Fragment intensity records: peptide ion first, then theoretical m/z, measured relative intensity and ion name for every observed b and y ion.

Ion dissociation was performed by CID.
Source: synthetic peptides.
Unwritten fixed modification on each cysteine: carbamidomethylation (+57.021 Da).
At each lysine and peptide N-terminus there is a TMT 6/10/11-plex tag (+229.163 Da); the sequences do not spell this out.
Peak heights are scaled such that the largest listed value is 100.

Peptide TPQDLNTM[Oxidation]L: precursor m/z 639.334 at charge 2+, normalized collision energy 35
279.1373:31.2 "y2"
331.2179:50.0 "b1"
380.1850:43.8 "y3"
494.2279:58.3 "y4"
556.3292:60.4 "b3"
607.3120:100.0 "y5"
671.3562:16.7 "b4"
722.3389:22.9 "y6"
784.4402:97.9 "b5"
898.4832:91.7 "b6"
947.4503:66.7 "y8"
999.5308:66.7 "b7"
1146.5663:4.2 "b8"

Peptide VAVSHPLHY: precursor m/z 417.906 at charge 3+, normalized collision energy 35
182.0812:27.0 "y1"
265.1421:11.0 "y4²⁺"
319.1401:22.0 "y2"
329.2386:2.0 "b1"
333.6715:19.0 "y5²⁺"
362.2212:52.0 "b5²⁺"
377.1876:8.0 "y6²⁺"
400.2757:16.0 "b2"
432.2242:4.0 "y3"
467.2896:62.0 "b7²⁺"
499.3441:31.0 "b3"
529.2769:100.0 "y4"
535.8190:87.0 "b8²⁺"
586.3762:68.0 "b4"
666.3358:3.0 "y5"
723.4351:13.0 "b5"
753.3679:3.0 "y6"
933.5719:5.0 "b7"

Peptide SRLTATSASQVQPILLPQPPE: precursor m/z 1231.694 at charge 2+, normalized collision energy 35
342.1660:2.5 "y3"
473.3033:2.5 "b2"
567.2773:16.1 "y5"
586.3874:2.5 "b3"
616.8434:2.5 "b10²⁺"
666.3777:1.2 "b11²⁺"
680.3614:6.2 "y6"
687.4351:2.5 "b4"
730.4069:8.6 "b12²⁺"
758.4722:2.5 "b5"
778.9333:1.2 "b13²⁺"
793.4454:2.5 "y7"
835.4753:11.1 "b14²⁺"
859.5199:3.7 "b6"
892.0174:23.5 "b15²⁺"
946.5519:3.7 "b7"
948.5594:28.4 "b16²⁺"
997.0858:7.4 "b17²⁺"
1003.5823:19.8 "y9"
1017.5891:9.9 "b8"
1061.1151:60.5 "b18²⁺"
1104.6211:4.9 "b9"
1109.6415:13.6 "b19²⁺"
1131.6409:11.1 "y10"
1158.1678:7.4 "b20²⁺"
1232.6797:1.2 "b10"
1331.7480:18.5 "b11"
1358.7678:2.5 "y12"
1445.7998:4.9 "y13"
1459.8066:35.8 "b12"
1516.8369:1.2 "y14"
1556.8594:2.5 "b13"
1603.8690:2.5 "y15"
1669.9435:18.5 "b14"
1783.0275:29.6 "b15"
1877.0015:1.2 "y18"
1896.1116:100.0 "b16"
1990.0856:1.2 "y19"

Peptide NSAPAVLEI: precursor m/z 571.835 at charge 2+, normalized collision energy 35
261.1445:18.5 "y2"
344.2131:3.7 "b1"
374.2286:44.4 "y3"
473.2970:11.1 "y4"
502.2823:63.0 "b3"
544.3341:37.0 "y5"
641.3868:48.1 "y6"
670.3721:18.5 "b5"
712.4240:3.7 "y7"
769.4406:100.0 "b6"
799.4560:7.4 "y8"
882.5247:81.5 "b7"
1011.5672:7.4 "b8"

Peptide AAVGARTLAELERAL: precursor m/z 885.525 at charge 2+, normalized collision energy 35
301.2073:9.0 "b1"
359.2401:13.0 "y3"
372.2444:12.0 "b2"
457.7689:2.0 "y8²⁺"
471.3128:14.0 "b3"
485.3058:5.0 "b8²⁺"
488.2827:5.0 "y4"
520.8243:3.0 "b9²⁺"
528.3343:6.0 "b4"
585.3456:16.0 "b10²⁺"
586.3433:2.0 "y10²⁺"
599.3714:7.0 "b5"
601.3668:35.0 "y5"
641.8876:11.0 "b11²⁺"
650.3726:4.0 "y12²⁺"
699.9068:6.0 "y13²⁺"
706.4089:23.0 "b12²⁺"
730.4094:4.0 "y6"
735.4254:7.0 "y14²⁺"
755.4725:31.0 "b6"
784.4595:100.0 "b13²⁺"
801.4465:7.0 "y7"
819.9781:71.0 "b14²⁺"
856.5202:29.0 "b7"
914.5306:7.0 "y8"
969.6043:5.0 "b8"
1015.5782:13.0 "y9"
1040.6414:7.0 "b9"
1169.6840:44.0 "b10"
1171.6793:3.0 "y10"
1242.7164:2.0 "y11"
1282.7681:14.0 "b11"
1299.7379:4.0 "y12"
1411.8107:24.0 "b12"
1469.8435:1.0 "y14"

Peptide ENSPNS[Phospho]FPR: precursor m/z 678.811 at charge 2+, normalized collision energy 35
272.1717:44.0 "y2"
359.2128:23.0 "b1"
399.1707:4.0 "y6²⁺"
419.2401:76.0 "y3"
442.6867:4.0 "y7²⁺"
473.2557:28.0 "b2"
499.7082:4.0 "y8²⁺"
560.2878:38.0 "b3"
586.2385:12.0 "y4"
657.3405:100.0 "b4"
700.2814:16.0 "y5"
771.3834:14.0 "b5"
797.3342:23.0 "y6"
884.3662:15.0 "y7"
938.3818:6.0 "b6"
998.4091:12.0 "y8"
1085.4502:5.0 "b7"
1182.5029:10.0 "b8"

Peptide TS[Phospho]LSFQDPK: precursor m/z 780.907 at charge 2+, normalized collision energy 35
331.2179:1.0 "b1"
376.2757:15.0 "y1"
473.3285:100.0 "y2"
498.2162:2.0 "b2"
532.3029:1.0 "y7²⁺"
588.3555:3.0 "y3"
611.3003:4.0 "b3"
698.3323:3.0 "b4"
716.4140:29.0 "y4"
845.4008:2.0 "b5"
863.4824:4.0 "y5"
950.5145:7.0 "y6"
973.4594:8.0 "b6"
1063.5985:6.0 "y7"
1088.4863:50.0 "b7"
1185.5391:4.0 "b8"

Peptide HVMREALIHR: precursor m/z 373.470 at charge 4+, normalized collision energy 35
156.5926:6.0 "y2²⁺"
175.1190:28.0 "y1"
184.1182:3.0 "b1²⁺"
213.1346:6.0 "y3²⁺"
251.8179:2.0 "b4³⁺"
269.6766:1.0 "y4²⁺"
294.8321:15.0 "b5³⁺"
299.1726:22.0 "b3²⁺"
305.1952:4.0 "y5²⁺"
312.1779:57.0 "y2"
318.5111:16.0 "b6³⁺"
342.5273:4.0 "y8³⁺"
356.2058:26.0 "b7³⁺"
367.2291:13.0 "b1"
377.2232:1.0 "b4²⁺"
393.9005:2.0 "b8³⁺"
425.2619:24.0 "y3"
439.5868:13.0 "b9³⁺"
441.7445:6.0 "b5²⁺"
447.7670:5.0 "y7²⁺"
466.2975:4.0 "b2"
477.2631:47.0 "b6²⁺"
513.2873:17.0 "y8²⁺"
533.8051:100.0 "b7²⁺"
538.3460:2.0 "y4"
562.8215:9.0 "y9²⁺"
590.3471:21.0 "b8²⁺"

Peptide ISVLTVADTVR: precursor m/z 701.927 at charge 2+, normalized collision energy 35
274.1874:3.0 "y2"
343.2543:32.0 "b1"
375.2350:84.0 "y3"
430.2863:25.0 "b2"
490.2620:6.0 "y4"
529.3547:33.0 "b3"
530.8035:6.0 "y10²⁺"
561.2991:10.0 "y5"
642.4388:35.0 "b4"
660.3675:13.0 "y6"
743.4865:33.0 "b5"
761.4152:31.0 "y7"
842.5549:25.0 "b6"
874.4993:43.0 "y8"
913.5920:19.0 "b7"
973.5677:22.0 "y9"
1028.6189:100.0 "b8"
1060.5997:99.0 "y10"
1129.6666:8.0 "b9"
1228.7350:6.0 "b10"

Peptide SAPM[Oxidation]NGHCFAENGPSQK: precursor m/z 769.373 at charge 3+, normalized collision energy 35
317.2022:6.7 "b1"
344.7132:3.3 "y4²⁺"
376.2757:30.0 "y1"
388.2393:13.3 "b2"
430.2454:3.3 "y6²⁺"
470.7290:36.7 "b7²⁺"
504.3343:20.0 "y2"
550.7444:63.3 "b8²⁺"
591.3663:6.7 "y3"
624.2786:60.0 "b9²⁺"
632.3275:6.7 "b4"
659.7971:76.7 "b10²⁺"
683.8348:13.3 "y10²⁺"
688.4191:83.3 "y4"
724.3184:96.7 "b11²⁺"
745.4406:100.0 "y5"
746.3704:63.3 "b5"
752.3643:26.7 "y11²⁺"
781.3399:43.3 "b12²⁺"
803.3919:16.7 "b6"
809.8506:70.0 "b13²⁺"
858.3770:6.7 "b14²⁺"
859.4835:70.0 "y6"
901.8930:6.7 "b15²⁺"
940.4508:23.3 "b7"
959.9405:6.7 "y15²⁺"
965.9223:13.3 "b16²⁺"
988.5261:40.0 "y7"
1059.5632:33.3 "y8"
1206.6316:20.0 "y9"
1366.6622:10.0 "y10"

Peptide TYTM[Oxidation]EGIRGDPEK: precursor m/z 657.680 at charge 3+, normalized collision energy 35
376.2757:10.5 "y1"
550.8167:21.1 "y8²⁺"
602.3711:100.0 "y3"
685.3346:89.5 "b10²⁺"
871.4069:10.5 "b5"

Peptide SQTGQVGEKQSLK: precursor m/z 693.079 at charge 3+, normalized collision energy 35
317.2022:13.5 "b1"
376.2757:43.2 "y1"
445.2608:13.5 "b2"
489.3598:18.9 "y2"
531.3578:100.0 "y5²⁺"
546.3085:16.2 "b3"
576.3918:37.8 "y3"
595.8791:13.5 "y6²⁺"
603.3300:10.8 "b4"
624.3898:45.9 "y7²⁺"
673.9240:29.7 "y8²⁺"
687.3931:70.3 "b9²⁺"
704.4504:24.3 "y4"
731.3885:32.4 "b5"
737.9533:10.8 "y9²⁺"
751.4224:29.7 "b10²⁺"
766.4641:43.2 "y10²⁺"
794.9384:43.2 "b11²⁺"
816.9879:37.8 "y11²⁺"
830.4570:27.0 "b6"
851.4804:45.9 "b12²⁺"
881.0172:37.8 "y12²⁺"
887.4784:10.8 "b7"
1016.5210:37.8 "b8"
1061.7083:5.4 "y5"
1190.7509:2.7 "y6"
1247.7723:8.1 "y7"